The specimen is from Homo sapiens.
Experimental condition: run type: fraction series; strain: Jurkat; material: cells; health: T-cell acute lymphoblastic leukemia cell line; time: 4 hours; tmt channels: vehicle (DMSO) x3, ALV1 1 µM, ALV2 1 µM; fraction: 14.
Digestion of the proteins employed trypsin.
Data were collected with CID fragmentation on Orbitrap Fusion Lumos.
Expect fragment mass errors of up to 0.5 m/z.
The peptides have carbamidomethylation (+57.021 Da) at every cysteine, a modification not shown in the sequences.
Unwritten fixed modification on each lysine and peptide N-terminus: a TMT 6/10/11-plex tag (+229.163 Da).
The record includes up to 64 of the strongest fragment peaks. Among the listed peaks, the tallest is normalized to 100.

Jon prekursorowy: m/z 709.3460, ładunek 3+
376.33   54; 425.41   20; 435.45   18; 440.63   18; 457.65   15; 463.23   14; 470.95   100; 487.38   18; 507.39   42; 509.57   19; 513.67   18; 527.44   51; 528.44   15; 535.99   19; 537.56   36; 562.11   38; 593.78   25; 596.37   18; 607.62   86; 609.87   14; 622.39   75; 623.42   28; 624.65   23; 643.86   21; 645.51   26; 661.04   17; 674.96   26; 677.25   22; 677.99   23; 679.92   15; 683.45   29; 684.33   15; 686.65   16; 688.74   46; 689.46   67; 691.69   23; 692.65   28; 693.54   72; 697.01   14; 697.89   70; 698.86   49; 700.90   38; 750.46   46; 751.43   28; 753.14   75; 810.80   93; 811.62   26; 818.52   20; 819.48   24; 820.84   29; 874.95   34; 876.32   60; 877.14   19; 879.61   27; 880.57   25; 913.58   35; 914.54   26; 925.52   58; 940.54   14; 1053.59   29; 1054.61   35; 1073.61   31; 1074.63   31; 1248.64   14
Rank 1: HNDICAICYQDMK
Estimated confidence: high
Calculated monoisotopic mass: 2125.0160 Da | Share of listed intensity explained: 48% | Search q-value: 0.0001 | Species: Homo sapiens | Stretches of unproven order: H1-D3, I4-C5
Fragment matches: y_1 at 376.33, b_5++ at 435.45, b_2-H2O at 463.23, b_6++ at 470.95, y_2 at 507.39, b_7++ at 527.44, y_6++ at 537.56, y_7++ at 593.78, b_3 at 596.37, b_8++ at 607.62, y_3 at 622.39, y_3 iso1 at 623.42, b_9-H2O++ at 679.92, b_9++ at 688.74, y_4 at 750.46, y_4 iso1 at 751.43, b_10++ at 753.14, b_11++ at 810.80, b_12++ at 876.32, y_5 at 913.58, y_5 iso1 at 914.54, b_6 at 940.54, b_7 at 1053.59, y_6 at 1073.61